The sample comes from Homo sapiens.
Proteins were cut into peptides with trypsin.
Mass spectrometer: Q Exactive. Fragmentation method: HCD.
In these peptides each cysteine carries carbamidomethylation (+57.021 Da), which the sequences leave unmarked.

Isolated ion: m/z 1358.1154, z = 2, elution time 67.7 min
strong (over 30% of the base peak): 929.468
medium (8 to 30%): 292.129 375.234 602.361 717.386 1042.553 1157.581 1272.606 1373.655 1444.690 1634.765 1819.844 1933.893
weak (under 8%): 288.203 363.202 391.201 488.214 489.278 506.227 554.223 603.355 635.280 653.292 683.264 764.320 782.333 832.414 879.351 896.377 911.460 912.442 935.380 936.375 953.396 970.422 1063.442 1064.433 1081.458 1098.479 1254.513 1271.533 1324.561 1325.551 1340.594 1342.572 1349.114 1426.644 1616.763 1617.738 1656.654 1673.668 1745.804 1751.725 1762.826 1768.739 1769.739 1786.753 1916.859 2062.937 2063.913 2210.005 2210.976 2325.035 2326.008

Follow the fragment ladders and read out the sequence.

The precursor is at m/z 1358.1154, its charge is 2+, and its neutral mass is 2714.216 Da.

From a start of water plus a proton (19.018), the y ions read from the C-terminal end:
y2 288.203: +269.185 = a gap (could be L/I + R, in either order)
y3 375.234: +87.031 = S
y4 489.278: +114.044 = N
y5 602.361: +113.083 = L/I
y6 717.386: +115.025 = D
y7 832.414: +115.028 = D
y8 929.468: +97.054 = P
y9 1042.553: +113.085 = L/I
y10 1157.581: +115.028 = D
y11 1272.606: +115.025 = D
y12 1373.655: +101.049 = T
y13 1444.690: +71.035 = A
y14 1634.765: +190.075 = W(+3.99)
y15 1762.826: +128.061 = Q
y16 1819.844: +57.018 = G
y17 1933.893: +114.049 = N
y18 2062.937: +129.044 = E
y19 2210.005: +147.068 = F
y20 2325.035: +115.030 = D
Intact peptide (MH+) less the final y ion: 390.19 = a stretch of undetermined residues

b ladder, read from the N-terminal end, beginning with a proton (1.007):
b 292.129: +291.122 = a gap (could be Q + Y, in either order)
b 391.201: +99.072 = V
b 506.227: +115.026 = D
b 653.292: +147.065 = F
b 782.333: +129.041 = E
b 896.377: +114.044 = N
b 953.396: +57.019 = G
b 1081.458: +128.062 = Q
b 1271.533: +190.075 = W(+3.99)
b 1342.572: +71.039 = A
b 1673.668: +331.096 = a stretch of undetermined residues
b 1786.753: +113.085 = L/I

Reading, N- to C-terminus: [291.122]VDFENGQW(+3.99)ATDDLPDDLNS[269.185] (unresolved stretches are given as masses). L is written for L/I.

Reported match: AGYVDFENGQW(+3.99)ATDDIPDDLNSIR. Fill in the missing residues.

291.122 = AGY (calculated 291.122)
269.185 = IR (calculated 269.185)
Calculated mass 2714.210 Da; observed 2714.216 Da.

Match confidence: 90%
Marked peaks: 929.468: y8; 1373.655: y12; 1444.690: y13; 1634.765: y14; 1042.553: y9; 1272.606: y11; 1819.844: y16; 1933.893: y17; 602.361: y5; 1157.581: y10; 292.129: b3; 717.386: y6; 375.234: y3; 1786.753: b16; 489.278: y4; 1081.458: b10; 782.333: b7; 2062.937: y18; 1617.738: y14-NH3; 1769.739: b16-NH3; 506.227: b5; 1271.533: b11; 1064.433: b10-NH3; 953.396: b9; 653.292: b6; 1673.668: b15; 1342.572: b12; 2325.035: y20; 288.203: y2; 896.377: b8; 1762.826: y15; 363.202: a4; 488.214: b5-H2O; 1768.739: b16-H2O; 832.414: y7; 912.442: y8-NH3; 879.351: b8-NH3; 1349.114: prec-H2O++; 1254.513: b11-NH3; 391.201: b4; 1916.859: y17-NH3; 936.375: b9-NH3; 1325.551: b12-NH3; 2210.005: y19; 1745.804: y15-NH3; 911.460: y8-H2O; 635.280: b6-H2O; 764.320: b7-H2O; 1063.442: b10-H2O; 1324.561: b12-H2O; 1616.763: y14-H2O; 1656.654: b15-NH3